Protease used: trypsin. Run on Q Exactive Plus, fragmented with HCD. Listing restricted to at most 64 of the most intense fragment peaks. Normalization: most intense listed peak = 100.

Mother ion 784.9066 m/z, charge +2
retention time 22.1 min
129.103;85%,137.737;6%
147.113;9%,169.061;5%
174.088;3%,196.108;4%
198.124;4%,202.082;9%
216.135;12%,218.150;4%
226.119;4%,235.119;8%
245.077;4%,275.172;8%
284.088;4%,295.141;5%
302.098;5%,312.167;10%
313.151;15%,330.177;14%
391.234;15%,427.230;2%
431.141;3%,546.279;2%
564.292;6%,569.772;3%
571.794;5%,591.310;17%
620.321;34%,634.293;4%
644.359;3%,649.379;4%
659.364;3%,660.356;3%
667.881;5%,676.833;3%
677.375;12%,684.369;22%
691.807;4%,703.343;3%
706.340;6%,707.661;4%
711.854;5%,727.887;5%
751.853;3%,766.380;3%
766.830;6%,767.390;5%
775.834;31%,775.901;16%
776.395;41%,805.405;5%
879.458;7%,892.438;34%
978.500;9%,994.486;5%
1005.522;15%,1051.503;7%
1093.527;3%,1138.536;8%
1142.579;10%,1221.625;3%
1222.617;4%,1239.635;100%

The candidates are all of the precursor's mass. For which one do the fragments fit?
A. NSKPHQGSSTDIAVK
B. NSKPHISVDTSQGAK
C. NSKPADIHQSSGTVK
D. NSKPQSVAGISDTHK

B
Matched b and y ions: 13 for A, 21 for B, 11 for C and 11 for D.

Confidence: near certain
Annotation:
mz,ion
1239.635,y12+
129.103,y1-H2O+
776.395,precursor-NH3++
620.321,y12++
892.438,y9+
684.369,y13++
591.310,y6+
775.901,precursor-H2O++
313.151,b3-NH3+
1005.522,y10+
330.177,b3+
216.135,SK internal
677.375,b6+
312.167,b3-H2O+
1142.579,y11+
978.500,b9+
147.113,y1+
202.082,b2+
235.119,PH internal
275.172,y3+
564.292,b5+
706.340,y7+
711.854,b14++
571.794,y11++
805.405,y8+
727.887,y14++
198.124,SK-H2O internal
649.379,a6+
1222.617,y12-NH3+
218.150,y2+
174.088,a2+
659.364,b6-H2O+
1221.625,y12-H2O+
703.343,b14-NH3++
427.230,b4+
546.279,b5-H2O+